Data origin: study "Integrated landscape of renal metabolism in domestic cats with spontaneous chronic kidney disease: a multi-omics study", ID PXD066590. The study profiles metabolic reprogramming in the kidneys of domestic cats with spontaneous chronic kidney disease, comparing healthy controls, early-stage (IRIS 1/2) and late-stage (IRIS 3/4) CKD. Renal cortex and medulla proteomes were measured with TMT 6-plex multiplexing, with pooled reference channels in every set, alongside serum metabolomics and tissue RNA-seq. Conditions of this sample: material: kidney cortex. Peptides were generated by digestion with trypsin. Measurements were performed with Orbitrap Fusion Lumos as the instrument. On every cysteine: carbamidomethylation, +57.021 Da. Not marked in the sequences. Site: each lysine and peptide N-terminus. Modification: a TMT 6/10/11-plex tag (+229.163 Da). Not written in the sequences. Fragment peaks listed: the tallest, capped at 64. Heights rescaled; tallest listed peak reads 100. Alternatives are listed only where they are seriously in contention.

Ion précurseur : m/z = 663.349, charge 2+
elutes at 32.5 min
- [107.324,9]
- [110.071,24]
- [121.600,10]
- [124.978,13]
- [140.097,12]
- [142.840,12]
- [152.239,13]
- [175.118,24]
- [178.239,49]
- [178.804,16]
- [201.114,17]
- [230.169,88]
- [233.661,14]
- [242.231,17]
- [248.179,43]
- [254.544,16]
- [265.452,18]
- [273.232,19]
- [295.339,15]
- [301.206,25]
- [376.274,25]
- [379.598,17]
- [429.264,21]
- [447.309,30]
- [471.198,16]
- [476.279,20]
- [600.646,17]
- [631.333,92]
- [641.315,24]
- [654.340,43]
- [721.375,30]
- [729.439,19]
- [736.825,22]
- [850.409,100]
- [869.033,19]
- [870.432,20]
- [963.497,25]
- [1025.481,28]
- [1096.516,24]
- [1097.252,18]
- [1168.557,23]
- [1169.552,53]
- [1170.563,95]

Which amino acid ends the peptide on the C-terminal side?
Arginine (R).

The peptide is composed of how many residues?
Its length is 9 residues.

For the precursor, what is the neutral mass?
That works out to 1324.683 Da: (m/z − 1.00728) × 2.

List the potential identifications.
AQYEEITSR (99%)

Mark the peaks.
- 175.118: y1
- 476.279: y4
- 1025.481: y8
- 301.206: b1
- 429.264: b2
- 721.375: b4
- 850.409: b5
- 963.497: b6
- 654.340: prec-H2O++
- 230.169: tag ion

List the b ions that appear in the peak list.
b1, b2, b4, b5 and b6.